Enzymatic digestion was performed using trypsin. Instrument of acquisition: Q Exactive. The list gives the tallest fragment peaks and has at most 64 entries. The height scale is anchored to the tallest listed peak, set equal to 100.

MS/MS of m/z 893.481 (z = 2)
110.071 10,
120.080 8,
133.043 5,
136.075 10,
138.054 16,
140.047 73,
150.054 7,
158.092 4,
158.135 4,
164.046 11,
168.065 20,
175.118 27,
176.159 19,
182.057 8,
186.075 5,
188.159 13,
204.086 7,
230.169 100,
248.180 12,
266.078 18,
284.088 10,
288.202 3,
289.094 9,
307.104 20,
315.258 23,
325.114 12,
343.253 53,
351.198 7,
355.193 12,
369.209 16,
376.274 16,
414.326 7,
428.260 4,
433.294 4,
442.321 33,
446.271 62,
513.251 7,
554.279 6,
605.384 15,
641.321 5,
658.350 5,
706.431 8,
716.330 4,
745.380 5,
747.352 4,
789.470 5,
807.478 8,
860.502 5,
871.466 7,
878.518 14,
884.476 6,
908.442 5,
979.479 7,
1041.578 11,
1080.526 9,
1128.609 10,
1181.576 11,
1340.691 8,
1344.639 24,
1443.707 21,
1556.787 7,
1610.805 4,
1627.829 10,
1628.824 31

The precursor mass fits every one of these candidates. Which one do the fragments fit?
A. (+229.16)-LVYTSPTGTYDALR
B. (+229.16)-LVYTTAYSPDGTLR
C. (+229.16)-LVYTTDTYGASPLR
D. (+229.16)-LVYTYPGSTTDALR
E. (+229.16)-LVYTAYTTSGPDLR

Choice B, (+229.16)-LVYTTAYSPDGTLR. Matches among the b and y ions: 10 for A, 20 for B, 12 for C, 10 for D and 12 for E.

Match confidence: 99%
Assignments:
- immonium Y, 136.08
- y_1-NH3+, 158.09
- y_1+, 175.12
- cleaved tag, 230.17
- y_2+, 288.20
- a_1+, 315.26
- b_1+, 343.25
- a_2+, 414.33
- y_4-H2O+, 428.26
- b_2+, 442.32
- y_4+, 446.27
- b_3+, 605.38
- y_6-NH3+, 641.32
- y_6+, 658.35
- b_4+, 706.43
- y_7+, 745.38
- b_5-H2O+, 789.47
- b_5+, 807.48
- b_6-H2O+, 860.50
- b_6+, 878.52
- p-H2O++, 884.48
- y_8+, 908.44
- y_9+, 979.48
- b_7+, 1041.58
- y_10+, 1080.53
- b_8+, 1128.61
- y_11+, 1181.58
- b_10+, 1340.69
- y_12+, 1344.64
- y_13+, 1443.71